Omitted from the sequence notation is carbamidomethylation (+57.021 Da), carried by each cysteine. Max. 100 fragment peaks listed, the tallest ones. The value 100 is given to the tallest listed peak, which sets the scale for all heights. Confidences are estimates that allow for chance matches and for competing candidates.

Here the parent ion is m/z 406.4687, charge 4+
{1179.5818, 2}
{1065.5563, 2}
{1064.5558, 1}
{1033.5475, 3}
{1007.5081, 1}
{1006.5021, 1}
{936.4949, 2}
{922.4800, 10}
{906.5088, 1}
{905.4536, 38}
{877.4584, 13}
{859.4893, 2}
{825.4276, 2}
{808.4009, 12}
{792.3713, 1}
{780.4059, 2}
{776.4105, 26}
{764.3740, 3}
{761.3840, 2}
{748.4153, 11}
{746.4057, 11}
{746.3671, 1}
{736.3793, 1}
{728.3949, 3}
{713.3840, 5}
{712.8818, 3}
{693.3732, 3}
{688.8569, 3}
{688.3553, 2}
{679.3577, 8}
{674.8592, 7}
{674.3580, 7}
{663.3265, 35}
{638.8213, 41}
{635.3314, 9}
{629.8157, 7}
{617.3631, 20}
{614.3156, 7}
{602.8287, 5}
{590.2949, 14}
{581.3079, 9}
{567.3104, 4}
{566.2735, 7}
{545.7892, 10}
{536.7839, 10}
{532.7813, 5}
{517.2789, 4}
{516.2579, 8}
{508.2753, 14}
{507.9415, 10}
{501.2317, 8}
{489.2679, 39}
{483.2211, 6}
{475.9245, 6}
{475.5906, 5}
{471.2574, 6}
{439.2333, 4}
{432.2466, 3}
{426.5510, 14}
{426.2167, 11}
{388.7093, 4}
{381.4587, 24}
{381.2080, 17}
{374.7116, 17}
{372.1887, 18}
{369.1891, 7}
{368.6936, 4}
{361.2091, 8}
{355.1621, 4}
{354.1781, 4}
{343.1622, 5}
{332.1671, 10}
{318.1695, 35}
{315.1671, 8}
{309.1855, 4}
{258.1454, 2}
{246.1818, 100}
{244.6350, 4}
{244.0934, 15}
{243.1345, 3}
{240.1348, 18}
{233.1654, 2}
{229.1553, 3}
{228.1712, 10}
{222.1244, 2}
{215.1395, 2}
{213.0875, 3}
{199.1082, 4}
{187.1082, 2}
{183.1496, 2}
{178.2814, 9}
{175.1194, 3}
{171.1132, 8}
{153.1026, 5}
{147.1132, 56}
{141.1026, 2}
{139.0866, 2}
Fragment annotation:
* 147.1132 = y1
* 246.1818 = y2
* 361.2091 = y3
* 432.2466 = y4
* 489.2679 = y5
* 617.3631 = y6
* 309.1855 = y6²⁺
* 746.4057 = y7
* 859.4893 = y8
* 712.8818 = y12²⁺
* 475.5906 = y12³⁺
* 507.9415 = y13³⁺
* 381.2080 = y13⁴⁺
* 199.1082 = b2
* 764.3740 = b6
* 877.4584 = b7
* 439.2333 = b7²⁺
* 1006.5021 = b8
* 228.1712 = y2-H2O
* 229.1553 = y2-NH3
* 471.2574 = y5-H2O
* 728.3949 = y7-H2O
* 746.3671 = b6-H2O
* 171.1132 = a2
* 736.3793 = a6
* 244.0934 = int. GAD
* 315.1671 = int. EKG
* 343.1622 = int. GADV
* 369.1891 = int. PDR
* 372.1887 = int. KGAD
* 516.2579 = int. PDRF
* 566.2735 = int. DRFF
* 663.3265 = int. PDRFF
* 776.4105 = int. PDRFFL
* 381.4587 = y13⁴⁺ 13C
* 475.9245 = y12³⁺ 13C
* 508.2753 = y13³⁺ 13C
* 713.3840 = y12²⁺ 13C
* 1007.5081 = b8 13C
Candidate: TPDRFFLEKGADVK
Match confidence: very strong
Formula: C74H115N19O22; Precursor mass error: -0.4 ppm; Share of listed intensity explained: 55%; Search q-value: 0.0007; Order taken from the database: D3-F6

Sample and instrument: The digesting enzyme was trypsin. Which instrument? Orbitrap Fusion Lumos.